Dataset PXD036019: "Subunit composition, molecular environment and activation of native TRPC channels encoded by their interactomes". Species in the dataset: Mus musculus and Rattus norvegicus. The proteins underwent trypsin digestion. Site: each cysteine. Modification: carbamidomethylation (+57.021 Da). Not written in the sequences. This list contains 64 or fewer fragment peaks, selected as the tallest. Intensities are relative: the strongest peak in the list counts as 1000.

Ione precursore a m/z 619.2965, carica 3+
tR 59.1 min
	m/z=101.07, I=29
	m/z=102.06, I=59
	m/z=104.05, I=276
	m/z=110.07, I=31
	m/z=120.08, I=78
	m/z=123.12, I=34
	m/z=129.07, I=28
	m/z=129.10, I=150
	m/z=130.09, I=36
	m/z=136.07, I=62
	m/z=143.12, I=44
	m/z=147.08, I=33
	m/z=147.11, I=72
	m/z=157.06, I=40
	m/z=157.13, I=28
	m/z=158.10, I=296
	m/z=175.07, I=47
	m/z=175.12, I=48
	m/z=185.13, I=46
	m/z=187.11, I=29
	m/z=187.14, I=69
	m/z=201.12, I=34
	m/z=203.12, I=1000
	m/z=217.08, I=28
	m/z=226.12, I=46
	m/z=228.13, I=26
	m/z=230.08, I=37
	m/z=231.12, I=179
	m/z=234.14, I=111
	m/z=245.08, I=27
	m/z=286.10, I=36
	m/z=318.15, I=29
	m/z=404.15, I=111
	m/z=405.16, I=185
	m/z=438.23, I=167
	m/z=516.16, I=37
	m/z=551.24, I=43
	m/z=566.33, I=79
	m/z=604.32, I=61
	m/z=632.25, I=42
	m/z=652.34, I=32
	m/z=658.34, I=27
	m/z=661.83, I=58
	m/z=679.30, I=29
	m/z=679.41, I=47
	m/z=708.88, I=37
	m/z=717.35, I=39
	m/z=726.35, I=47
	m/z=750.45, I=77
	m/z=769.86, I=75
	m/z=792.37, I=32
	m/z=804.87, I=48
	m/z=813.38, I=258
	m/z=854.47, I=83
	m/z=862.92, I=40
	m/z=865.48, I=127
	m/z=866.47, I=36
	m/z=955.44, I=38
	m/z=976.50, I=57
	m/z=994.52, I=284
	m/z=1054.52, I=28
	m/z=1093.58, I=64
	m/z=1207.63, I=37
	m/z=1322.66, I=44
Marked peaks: 102.06: imm. E; 104.05: imm. M; 120.08: imm. F; 129.10: y1-H2O; 130.09: y1-NH3; 147.08: SS-CO internal; 147.11: y1; 157.06: SS-H2O internal; 157.13: AL-CO internal; 175.07: SS internal; 185.13: AL internal; 187.11: VS internal; 203.12: a2; 217.08: SE internal; 230.08: DN internal; 231.12: b2; 234.14: y2; 245.08: ED internal; 318.15: b3; 438.23: y4; 566.33: y5; 604.32: y11++; 661.83: y12++; 679.41: y6; 717.35: y13-H2O++; 726.35: y13++; 750.45: y7; 769.86: y14++; 804.87: y15-NH3++; 813.38: y15++; 862.92: y16++; 865.48: y8; 866.47: y8 13C; 976.50: y9-H2O; 994.52: y9; 1093.58: y10; 1207.63: y11; 1322.66: y12
Ranked matches: {"MVSSEDNVEDALKGFSK": 0.99}
Monoisotopic mass: 1854.8669 Da
Precursor mass error: +0.4 ppm
Matched intensity: 72%
Taxon: Mus musculus
Residues whose order the peaks leave open: G14-F15